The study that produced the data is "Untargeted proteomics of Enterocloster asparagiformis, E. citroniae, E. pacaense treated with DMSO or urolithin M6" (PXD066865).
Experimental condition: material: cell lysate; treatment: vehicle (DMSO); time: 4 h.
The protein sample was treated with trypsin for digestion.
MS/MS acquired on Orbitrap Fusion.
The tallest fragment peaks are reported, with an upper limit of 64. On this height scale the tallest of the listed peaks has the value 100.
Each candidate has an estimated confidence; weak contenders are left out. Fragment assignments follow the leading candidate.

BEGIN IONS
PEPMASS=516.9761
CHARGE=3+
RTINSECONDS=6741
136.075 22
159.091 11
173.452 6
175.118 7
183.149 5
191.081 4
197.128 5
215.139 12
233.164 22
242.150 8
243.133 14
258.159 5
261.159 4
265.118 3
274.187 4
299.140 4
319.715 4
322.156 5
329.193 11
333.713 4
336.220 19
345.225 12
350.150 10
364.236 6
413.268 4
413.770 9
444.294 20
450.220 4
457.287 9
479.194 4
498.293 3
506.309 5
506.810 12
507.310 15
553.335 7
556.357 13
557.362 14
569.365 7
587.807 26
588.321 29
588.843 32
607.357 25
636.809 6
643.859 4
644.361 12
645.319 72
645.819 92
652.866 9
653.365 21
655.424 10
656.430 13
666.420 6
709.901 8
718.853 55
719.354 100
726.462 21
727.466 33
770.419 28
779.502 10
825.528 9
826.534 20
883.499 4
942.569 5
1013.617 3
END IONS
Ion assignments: 770.42: y6 | 607.36: y5 | 136.08: imm(Y) | 444.29: y4 | 345.23: y3 | 779.50: b7 | 652.87: y11-NH3++ | 175.12: y1 | 569.37: b5 | 666.42: b6 | 942.57: b8 | 333.71: b6++ | 274.19: y2 | 883.50: y7
Match: VKDLLPIYYVAVR, high, 99%
Molecular formula: C75H121N17O18
Theoretical neutral mass: 1547.9076 Da
Intensity explained: 17%
Backbone bonds with an ion: 8 of 12
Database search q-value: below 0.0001
Observed mass: 1547.906 Da
Further peaks fit a co-eluting peptide: GALEYWVAVVKPGR [z=3] - 242.15: b3 | 329.19: y3 | 457.29: y4 | 556.36: y5 | 655.42: y6 | 726.46: y7 | 825.53: y8